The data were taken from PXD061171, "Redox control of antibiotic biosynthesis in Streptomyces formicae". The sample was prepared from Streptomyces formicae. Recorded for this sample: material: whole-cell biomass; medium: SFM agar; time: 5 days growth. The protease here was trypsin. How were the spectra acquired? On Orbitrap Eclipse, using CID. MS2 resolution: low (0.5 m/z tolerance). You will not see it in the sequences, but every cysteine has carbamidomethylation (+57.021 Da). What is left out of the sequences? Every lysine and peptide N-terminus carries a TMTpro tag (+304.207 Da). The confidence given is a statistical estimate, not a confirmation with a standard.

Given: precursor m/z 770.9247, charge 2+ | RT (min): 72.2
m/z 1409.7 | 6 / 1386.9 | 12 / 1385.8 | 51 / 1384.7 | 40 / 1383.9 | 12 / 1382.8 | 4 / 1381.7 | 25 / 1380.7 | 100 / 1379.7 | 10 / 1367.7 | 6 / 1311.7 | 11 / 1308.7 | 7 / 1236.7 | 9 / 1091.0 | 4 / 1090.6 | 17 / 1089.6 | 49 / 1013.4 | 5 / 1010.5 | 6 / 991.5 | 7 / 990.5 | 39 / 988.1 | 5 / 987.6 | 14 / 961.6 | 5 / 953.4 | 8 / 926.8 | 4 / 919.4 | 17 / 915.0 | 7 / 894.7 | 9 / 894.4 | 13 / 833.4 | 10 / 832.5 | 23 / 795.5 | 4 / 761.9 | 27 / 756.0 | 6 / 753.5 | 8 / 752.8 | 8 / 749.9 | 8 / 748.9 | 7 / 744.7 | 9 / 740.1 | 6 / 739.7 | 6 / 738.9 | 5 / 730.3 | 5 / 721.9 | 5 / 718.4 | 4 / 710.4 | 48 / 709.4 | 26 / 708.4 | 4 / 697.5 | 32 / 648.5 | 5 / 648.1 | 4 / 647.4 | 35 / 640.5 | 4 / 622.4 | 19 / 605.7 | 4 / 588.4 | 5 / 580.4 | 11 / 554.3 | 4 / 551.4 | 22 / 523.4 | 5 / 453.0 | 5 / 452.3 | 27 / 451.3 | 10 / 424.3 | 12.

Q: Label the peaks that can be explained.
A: a1 = 424.3, y9-H2O^2 = 451.3, b1 = 452.3, a2 = 523.4, b2 = 551.4, y6 = 588.4, b3 = 622.4, b4 = 709.4, y7-NH3 = 718.4, parent-H2O^2 = 761.9, y8 = 832.5, y8 iso1 = 833.4, y9 = 919.4, b6 = 953.4, y10 = 990.5, y10 iso1 = 991.5, b7 = 1010.5, y11 = 1089.6, y11 iso1 = 1090.6

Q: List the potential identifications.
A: FVASPFGPTGTR
Est. probability: 99%

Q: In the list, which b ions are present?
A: b1, b2, b3, b4, b6 and b7.

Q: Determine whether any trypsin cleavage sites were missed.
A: None present.

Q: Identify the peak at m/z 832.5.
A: m/z 832.5 represents y8, namely the last 8 residues (PFGPTGTR), charge 1+.